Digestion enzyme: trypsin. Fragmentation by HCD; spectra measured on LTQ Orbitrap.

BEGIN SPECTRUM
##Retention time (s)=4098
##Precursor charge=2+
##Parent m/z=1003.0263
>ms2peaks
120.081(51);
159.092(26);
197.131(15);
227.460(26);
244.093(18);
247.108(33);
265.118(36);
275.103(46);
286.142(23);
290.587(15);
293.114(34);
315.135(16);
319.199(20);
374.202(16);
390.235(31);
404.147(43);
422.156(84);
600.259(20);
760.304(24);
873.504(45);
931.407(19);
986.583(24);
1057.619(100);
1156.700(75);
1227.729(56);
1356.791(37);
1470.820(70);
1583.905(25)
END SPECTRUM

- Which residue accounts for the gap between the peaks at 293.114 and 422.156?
  The gap equals 129.042 and corresponds to glutamate (E), which has a residue mass of 129.043.

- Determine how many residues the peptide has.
  A total of 18 residues.

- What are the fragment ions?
  319.199 y_3+ +TAK, 390.235 y_4+ +A, 873.504 y_8+, 986.583 y_9+ +L, 1057.619 y_10+ +A, 1156.700 y_11+ +V, 1227.729 y_12+ +A, 1356.791 y_13+ +E, 1470.820 y_14+ +N, 1583.905 y_15+ +I, 293.114 b_2+ +EY, 422.156 b_3+ +E, 275.103 b_2-H2O+, 404.147 b_3-H2O+, 931.407 b_8-NH3+, 265.118 a_2+, 244.093 NE internal

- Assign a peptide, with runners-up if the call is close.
  - EYEINEAVALLQELATAK	99%

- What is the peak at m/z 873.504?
  m/z 873.504 is y_8+: the last 8 residues (LQELATAK), charge 1+.

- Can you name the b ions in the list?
  b2 and b3.

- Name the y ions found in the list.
  y3, y4, y8, y9, y10, y11, y12, y13, y14 and y15.

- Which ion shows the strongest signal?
  m/z 1057.619 is assigned as y_10+, that is, the last 10 residues (ALLQELATAK), charge 1+.